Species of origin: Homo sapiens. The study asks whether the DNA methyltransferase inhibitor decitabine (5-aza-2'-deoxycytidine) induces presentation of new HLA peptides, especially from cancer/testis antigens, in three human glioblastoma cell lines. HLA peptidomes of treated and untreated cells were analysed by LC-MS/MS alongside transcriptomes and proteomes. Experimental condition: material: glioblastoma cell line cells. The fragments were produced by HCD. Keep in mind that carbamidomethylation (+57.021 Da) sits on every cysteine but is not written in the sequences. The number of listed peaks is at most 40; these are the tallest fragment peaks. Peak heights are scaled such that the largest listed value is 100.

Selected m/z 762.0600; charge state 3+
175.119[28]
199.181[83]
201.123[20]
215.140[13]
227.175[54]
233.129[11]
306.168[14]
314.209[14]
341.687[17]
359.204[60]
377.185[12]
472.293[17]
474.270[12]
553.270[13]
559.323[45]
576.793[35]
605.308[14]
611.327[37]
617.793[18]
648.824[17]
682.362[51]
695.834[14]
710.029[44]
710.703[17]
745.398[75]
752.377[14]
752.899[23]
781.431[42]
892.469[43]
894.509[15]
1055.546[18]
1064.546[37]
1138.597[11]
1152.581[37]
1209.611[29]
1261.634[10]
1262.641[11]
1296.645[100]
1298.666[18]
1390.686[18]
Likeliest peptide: FSSFHRLLSGPYFWSLPSR 0.99
PTMs: none
Elemental formula: C110H154N28O26
Monoisotopic mass: 2283.1589 Da
Share of listed intensity explained: 61%
Measured neutral mass: 2283.158 Da
Order not shown by the fragments: F1-L8, P17-S18
Ion assignments: 175.119 y1+ | 199.181 internal LL-CO | 201.123 internal LS | 227.175 internal LL | 314.209 internal LLS | 359.204 y3+ | 472.293 y4+ | 559.323 y5+ | 576.793 y9++ | 605.308 y10++ | 648.824 y11++ | 745.398 y6+ | 752.899 y13-H2O++ | 892.469 y7+ | 1055.546 y8+ | 1152.581 y9+ | 1209.611 y10+ | 1296.645 y11+